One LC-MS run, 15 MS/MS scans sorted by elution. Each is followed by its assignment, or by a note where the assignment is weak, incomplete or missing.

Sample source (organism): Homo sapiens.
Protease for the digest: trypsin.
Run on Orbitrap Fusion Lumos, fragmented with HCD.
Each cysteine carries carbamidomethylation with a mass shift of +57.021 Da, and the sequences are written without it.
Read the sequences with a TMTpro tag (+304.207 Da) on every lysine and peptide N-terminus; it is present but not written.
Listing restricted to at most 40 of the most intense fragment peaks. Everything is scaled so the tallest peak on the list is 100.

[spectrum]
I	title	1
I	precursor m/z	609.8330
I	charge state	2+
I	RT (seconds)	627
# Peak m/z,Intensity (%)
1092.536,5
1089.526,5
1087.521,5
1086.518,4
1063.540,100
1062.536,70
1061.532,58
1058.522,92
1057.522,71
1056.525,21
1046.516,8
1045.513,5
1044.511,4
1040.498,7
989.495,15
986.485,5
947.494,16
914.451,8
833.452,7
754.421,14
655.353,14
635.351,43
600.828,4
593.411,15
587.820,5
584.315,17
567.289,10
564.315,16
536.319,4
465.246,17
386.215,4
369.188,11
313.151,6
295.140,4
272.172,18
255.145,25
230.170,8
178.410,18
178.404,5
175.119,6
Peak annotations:
y1 +R	175.119
y2 +P	272.172
y3 +N	386.215
y5 +PT	584.315
y6 +A	655.353
y7 +V	754.421
b1 +C	465.246
b2 +V	564.315
b3 +A	635.351
b5 +PT	833.452
b6 +N	947.494
y2-NH3	255.145
y3-NH3	369.188
y5-NH3	567.289
a2	536.319
parent-H2O^2	600.828
internal PTN-H2O	295.140
internal PTN	313.151
Assignment: CVAPTNPR, 99%
Modifications: only the fixed ones; Intensity explained: 31%; Backbone bonds with an ion: 6 of 7; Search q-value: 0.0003

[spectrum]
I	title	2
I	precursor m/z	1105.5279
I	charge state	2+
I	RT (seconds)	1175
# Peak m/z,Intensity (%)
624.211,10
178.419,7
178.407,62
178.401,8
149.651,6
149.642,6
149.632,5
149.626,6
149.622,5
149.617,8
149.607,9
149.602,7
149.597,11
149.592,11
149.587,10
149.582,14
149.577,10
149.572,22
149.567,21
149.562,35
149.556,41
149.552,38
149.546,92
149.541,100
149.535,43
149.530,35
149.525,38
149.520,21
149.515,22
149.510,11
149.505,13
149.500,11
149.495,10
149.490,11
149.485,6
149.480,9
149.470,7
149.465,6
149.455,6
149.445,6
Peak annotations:
y5	624.211
Assignment: ISSIQATTAAGSGHPTSCC, 60%; else something unlisted, 40%

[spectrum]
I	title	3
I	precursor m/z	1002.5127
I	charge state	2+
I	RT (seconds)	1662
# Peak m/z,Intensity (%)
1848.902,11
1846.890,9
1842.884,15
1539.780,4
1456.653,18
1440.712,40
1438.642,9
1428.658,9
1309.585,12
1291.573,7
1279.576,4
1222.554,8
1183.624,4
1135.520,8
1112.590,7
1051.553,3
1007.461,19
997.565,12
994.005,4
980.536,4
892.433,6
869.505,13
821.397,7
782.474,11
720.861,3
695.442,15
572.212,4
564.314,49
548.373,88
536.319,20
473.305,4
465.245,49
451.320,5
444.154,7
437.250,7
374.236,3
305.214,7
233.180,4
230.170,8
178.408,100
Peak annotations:
y1 +K	451.320
y2 +P	548.373
y3 +F	695.442
y4 +S	782.474
y5 +S	869.505
y6 +Q	997.565
y7 +D	1112.590
y8 +A	1183.624
y10 +PC	1440.712
y10^2	720.861
y11 +V	1539.780
b1 +C	465.245
b2 +V	564.314
b4 +PC	821.397
b5 +A	892.433
b6 +D	1007.461
b7 +Q	1135.520
b8 +S	1222.554
b9 +S	1309.585
b10 +F	1456.653
y6-NH3	980.536
b9-H2O	1291.573
b10-H2O	1438.642
a1	437.250
a2	536.319
a10	1428.658
parent-NH3^2	994.005
internal PCAD	444.154
internal PCADQ	572.212
whole tag	305.214
Assignment: CVPCADQSSFPK, 99%
Modifications: only the fixed ones; Intensity explained: 74%; Backbone bonds with an ion: 10 of 11; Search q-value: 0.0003

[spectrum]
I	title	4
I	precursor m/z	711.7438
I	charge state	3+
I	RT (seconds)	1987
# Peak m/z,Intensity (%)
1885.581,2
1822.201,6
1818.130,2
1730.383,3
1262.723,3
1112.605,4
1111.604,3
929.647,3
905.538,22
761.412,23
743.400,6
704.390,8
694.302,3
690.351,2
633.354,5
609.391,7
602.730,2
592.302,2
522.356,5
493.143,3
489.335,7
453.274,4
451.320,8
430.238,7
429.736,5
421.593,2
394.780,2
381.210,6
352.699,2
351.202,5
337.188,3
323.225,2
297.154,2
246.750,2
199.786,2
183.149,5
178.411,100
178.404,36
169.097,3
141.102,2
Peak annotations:
y1 +K	451.320
y2 +A	522.356
y3 +S	609.391
y6 +PAQ	905.538
y6^2	453.274
b4	633.354
b5 +A	704.390
b6 +G	761.412
b6-H2O	743.400
b10-H2O	1111.604
internal PAQ	297.154
b10-H2O 13C	1112.605
Assignment: GAAEAGPLASVPAQSAK, 90%
Modifications: only the fixed ones; Intensity explained: 30%; Backbone bonds with an ion: 7 of 16; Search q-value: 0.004

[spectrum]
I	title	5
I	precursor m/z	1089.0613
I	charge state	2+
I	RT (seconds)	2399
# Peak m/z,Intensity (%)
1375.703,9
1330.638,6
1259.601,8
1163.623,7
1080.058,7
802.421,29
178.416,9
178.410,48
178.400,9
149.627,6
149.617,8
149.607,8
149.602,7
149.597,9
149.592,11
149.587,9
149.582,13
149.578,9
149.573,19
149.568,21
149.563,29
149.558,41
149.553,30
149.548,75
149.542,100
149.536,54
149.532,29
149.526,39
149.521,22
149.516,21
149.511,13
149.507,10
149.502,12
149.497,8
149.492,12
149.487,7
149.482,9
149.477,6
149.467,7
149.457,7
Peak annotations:
y7	802.421
y12	1259.601
y13 +A	1330.638
b10	1163.623
b12 +PD	1375.703
parent-H2O^2	1080.058
Assignment: PSSGTLASASPDWVGPSTR, 60%; else something unlisted, 40%

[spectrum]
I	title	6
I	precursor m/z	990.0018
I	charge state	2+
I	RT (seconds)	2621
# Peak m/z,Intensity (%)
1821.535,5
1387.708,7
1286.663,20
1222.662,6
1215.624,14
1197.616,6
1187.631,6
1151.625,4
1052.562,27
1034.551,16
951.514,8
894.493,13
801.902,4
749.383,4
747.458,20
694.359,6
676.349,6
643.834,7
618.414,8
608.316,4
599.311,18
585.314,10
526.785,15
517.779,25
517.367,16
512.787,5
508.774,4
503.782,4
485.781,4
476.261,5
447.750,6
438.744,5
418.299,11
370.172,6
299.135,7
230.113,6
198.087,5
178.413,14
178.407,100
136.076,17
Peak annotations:
b1 +L	418.299
b2 +V	517.367
b3 +T	618.414
b4 +E	747.458
b5 +M[Oxidation]	894.493
b6 +G	951.514
b7 +T	1052.562
b8 +Y	1215.624
b9 +A	1286.663
b10 +T	1387.708
b7-H2O	1034.551
b8-CH4SO	1151.625
b8-H2O	1197.616
b9-CH4SO	1222.662
a8	1187.631
imm(Y)	136.076
Assignment: LVTEM[Oxidation]GTYATQSALSS, 99%
Modifications: oxidation on M5; Intensity explained: 42%; Backbone bonds with an ion: 10 of 15; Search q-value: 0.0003

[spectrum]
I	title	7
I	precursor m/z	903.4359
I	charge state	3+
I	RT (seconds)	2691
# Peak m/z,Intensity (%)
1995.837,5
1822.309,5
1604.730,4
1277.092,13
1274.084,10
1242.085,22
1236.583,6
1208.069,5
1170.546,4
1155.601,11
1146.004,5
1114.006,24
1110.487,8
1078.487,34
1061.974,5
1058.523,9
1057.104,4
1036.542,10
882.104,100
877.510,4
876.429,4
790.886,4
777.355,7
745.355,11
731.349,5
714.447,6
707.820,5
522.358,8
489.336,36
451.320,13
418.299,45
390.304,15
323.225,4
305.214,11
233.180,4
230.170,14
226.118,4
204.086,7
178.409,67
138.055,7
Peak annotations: no ion series assigned
Assignment: no peptide assigned

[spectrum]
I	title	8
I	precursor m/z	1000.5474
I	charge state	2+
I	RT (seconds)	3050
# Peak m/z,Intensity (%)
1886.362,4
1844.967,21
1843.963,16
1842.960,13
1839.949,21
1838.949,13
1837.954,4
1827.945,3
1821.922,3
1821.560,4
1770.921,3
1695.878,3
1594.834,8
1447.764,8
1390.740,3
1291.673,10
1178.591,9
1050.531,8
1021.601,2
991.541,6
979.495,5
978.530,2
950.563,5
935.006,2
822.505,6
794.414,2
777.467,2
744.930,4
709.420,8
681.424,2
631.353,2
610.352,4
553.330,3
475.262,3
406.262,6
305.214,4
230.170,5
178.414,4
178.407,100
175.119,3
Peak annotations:
y1 +R	175.119
y4 +AQT	475.262
y6 +GV	631.353
y7 +Y	794.414
y9 +GQ	979.495
y10 +A	1050.531
y11 +Q	1178.591
y12 +L	1291.673
y13 +V	1390.740
y14 +G	1447.764
y15 +F	1594.834
b1 +T	406.262
b2 +F	553.330
b3 +G	610.352
b4 +V	709.420
b5 +L	822.505
b6 +Q	950.563
b7 +A	1021.601
a4	681.424
parent-H2O^2	991.541
whole tag	305.214
Assignment: TFGVLQAGQYGVAQTR, 99%
Modifications: only the fixed ones; Intensity explained: 32%; Backbone bonds with an ion: 11 of 15; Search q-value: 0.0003

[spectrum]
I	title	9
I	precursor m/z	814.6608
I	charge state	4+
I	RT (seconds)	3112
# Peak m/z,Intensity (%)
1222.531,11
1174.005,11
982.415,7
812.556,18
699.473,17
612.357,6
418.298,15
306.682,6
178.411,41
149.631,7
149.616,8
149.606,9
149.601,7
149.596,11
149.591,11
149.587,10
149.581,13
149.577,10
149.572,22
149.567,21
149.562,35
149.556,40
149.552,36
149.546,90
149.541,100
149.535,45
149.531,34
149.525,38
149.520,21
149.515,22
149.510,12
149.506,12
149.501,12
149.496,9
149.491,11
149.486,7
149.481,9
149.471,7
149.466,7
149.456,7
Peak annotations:
y5	612.357
y5^2	306.682
y23^2	982.415
y27^2	1174.005
y28^2 +P	1222.531
b1 +L	418.298
b4 +PLA	699.473
b5 +L	812.556
Assignment: LPLALPPASQGCSSGGGGGGSSAGGSGN[Deamidated]SRPPR, 45%; else something unlisted, 55%

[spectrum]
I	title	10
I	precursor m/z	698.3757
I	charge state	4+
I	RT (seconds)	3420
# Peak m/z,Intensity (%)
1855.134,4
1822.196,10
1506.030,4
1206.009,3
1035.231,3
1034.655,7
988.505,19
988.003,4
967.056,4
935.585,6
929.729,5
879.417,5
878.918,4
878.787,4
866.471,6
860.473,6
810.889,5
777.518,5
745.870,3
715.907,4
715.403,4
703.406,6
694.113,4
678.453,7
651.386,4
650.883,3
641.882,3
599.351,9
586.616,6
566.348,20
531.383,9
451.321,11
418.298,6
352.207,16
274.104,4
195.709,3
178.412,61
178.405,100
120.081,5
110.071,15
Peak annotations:
y1 +K	451.321
y2 +D	566.348
y3 +H	703.406
y3^2	352.207
y10^2	745.870
y12^2 +HE	878.918
b1 +I	418.298
b2 +L	531.383
b3 +F	678.453
b4 +V	777.518
b6 +TG	935.585
b7 +V	1034.655
b9^2 +HE	650.883
b10^2 +E	715.403
b15^2	988.003
b9-H2O^2	641.882
parent-NH3^4	694.113
imm(H)	110.071
imm(F)	120.081
b9^2 13C	651.386
b10^2 13C	715.907
y12^2 13C	879.417
Assignment: ILFVTGVHEEATEEDIHDK, 99%
Modifications: only the fixed ones; Intensity explained: 37%; Backbone bonds with an ion: 12 of 18; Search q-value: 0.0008

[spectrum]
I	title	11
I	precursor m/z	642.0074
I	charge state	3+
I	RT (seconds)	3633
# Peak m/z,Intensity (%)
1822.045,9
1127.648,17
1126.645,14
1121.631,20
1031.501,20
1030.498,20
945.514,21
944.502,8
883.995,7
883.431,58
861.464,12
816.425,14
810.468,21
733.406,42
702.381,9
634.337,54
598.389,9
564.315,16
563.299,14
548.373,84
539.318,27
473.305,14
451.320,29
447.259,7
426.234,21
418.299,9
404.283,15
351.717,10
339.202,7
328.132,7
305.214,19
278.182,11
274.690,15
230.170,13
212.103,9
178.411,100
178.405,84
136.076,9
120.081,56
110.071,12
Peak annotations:
y1 +K	451.320
y2 +P	548.373
y2^2	274.690
y5^2 +PTM[Oxidation]	447.259
b1 +V	404.283
b2 +C	564.315
b5 +FGD	883.431
b6 +F	1030.498
imm(F)	120.081
whole tag	305.214
b6 13C	1031.501
Assignment: VCFGDFPTM[Oxidation]PK isolated at M+1, 98%
Modifications: oxidation on M9; Intensity explained: 36%; Backbone bonds with an ion: 6 of 10; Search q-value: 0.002

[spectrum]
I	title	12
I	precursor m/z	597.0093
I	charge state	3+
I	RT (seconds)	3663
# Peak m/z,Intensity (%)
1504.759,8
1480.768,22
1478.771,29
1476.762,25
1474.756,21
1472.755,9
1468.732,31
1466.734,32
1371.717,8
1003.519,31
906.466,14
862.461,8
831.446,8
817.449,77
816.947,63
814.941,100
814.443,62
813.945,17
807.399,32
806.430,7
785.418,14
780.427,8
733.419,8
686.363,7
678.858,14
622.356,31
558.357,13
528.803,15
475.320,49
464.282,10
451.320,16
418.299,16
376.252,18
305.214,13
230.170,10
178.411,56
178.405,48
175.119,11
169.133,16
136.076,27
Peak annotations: no ion series assigned
Assignment: none found

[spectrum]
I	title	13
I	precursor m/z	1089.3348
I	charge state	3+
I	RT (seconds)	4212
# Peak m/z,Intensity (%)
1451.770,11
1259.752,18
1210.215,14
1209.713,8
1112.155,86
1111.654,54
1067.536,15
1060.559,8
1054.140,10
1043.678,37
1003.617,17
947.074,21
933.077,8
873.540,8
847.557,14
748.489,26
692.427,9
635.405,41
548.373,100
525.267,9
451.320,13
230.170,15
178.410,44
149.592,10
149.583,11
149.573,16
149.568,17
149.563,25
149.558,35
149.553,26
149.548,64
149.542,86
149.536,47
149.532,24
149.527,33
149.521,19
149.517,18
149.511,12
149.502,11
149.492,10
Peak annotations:
y1 +K	451.320
y2 +P	548.373
y3 +S	635.405
y4 +L	748.489
y5 +V	847.557
y7 +PV	1043.678
y9 +TD	1259.752
b7^2	873.540
b8^2 +F	947.074
b9^2 +I	1003.617
b10^2 +T	1054.140
b11^2 +D	1111.654
b13^2 +PV	1209.713
b11^2 13C	1112.155
b13^2 13C	1210.215
Assignment: VKKYEQGFITDPVVLSPK isolated at M+1, 99%
Modifications: only the fixed ones; Intensity explained: 45%; Backbone bonds with an ion: 10 of 17; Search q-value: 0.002

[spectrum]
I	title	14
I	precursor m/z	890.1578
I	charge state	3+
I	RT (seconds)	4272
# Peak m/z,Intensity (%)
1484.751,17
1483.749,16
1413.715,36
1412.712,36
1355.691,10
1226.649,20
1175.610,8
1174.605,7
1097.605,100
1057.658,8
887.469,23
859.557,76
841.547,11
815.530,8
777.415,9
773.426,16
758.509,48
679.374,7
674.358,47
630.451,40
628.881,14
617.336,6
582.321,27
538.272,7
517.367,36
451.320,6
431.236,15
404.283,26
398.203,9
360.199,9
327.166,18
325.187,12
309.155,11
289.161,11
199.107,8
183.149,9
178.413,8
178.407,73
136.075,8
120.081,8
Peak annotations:
y3 +GGR	289.161
y4 +A	360.199
y5 +A	431.236
y7 +SV	617.336
y8 +G	674.358
y9 +V	773.426
y10 +N	887.469
y12 +PL	1097.605
y13 +E	1226.649
y14 +E	1355.691
y15 +G	1412.712
y16 +A	1483.749
b1 +V	404.283
b2 +L	517.367
b3 +L	630.451
b4 +Q	758.509
b5 +T	859.557
b7 +PT	1057.658
b5-H2O	841.547
internal TP	199.107
internal QTP-H2O	309.155
internal PLN	325.187
internal QTP	327.166
internal PTQA	398.203
y15 13C	1413.715
y16 13C	1484.751
Assignment: VLLQTPTQAGEEPLNVGSVAAGGR, 99%
Modifications: only the fixed ones; Intensity explained: 77%; Backbone bonds with an ion: 18 of 23; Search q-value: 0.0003

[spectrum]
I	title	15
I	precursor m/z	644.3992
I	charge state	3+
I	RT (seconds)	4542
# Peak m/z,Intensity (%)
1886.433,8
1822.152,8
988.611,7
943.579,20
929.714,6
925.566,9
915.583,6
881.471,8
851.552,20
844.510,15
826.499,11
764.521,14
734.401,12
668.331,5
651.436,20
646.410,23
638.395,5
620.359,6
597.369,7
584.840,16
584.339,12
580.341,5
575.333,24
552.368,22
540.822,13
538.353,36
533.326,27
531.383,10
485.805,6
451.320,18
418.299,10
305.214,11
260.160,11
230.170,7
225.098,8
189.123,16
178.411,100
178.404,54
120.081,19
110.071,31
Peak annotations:
y1 +K	451.320
y2 +S	538.353
y3 +I	651.436
y4 +I	764.521
y5 +S	851.552
y6 +H	988.611
b1 +L	418.299
b2 +D	533.326
b3 +L	646.410
b5 +PT	844.510
b6 +V	943.579
b7^2 +H	540.822
b8^2 +S	584.339
y6-H2O^2	485.805
b5-H2O	826.499
b6-H2O	925.566
b8-H2O^2	575.333
a6	915.583
parent-H2O^3	638.395
internal HS	225.098
imm(H)	110.071
whole tag	305.214
b8^2 13C	584.840
Assignment: LDLPTVHSIISK, 99%
Modifications: only the fixed ones; Intensity explained: 54%; Backbone bonds with an ion: 10 of 11; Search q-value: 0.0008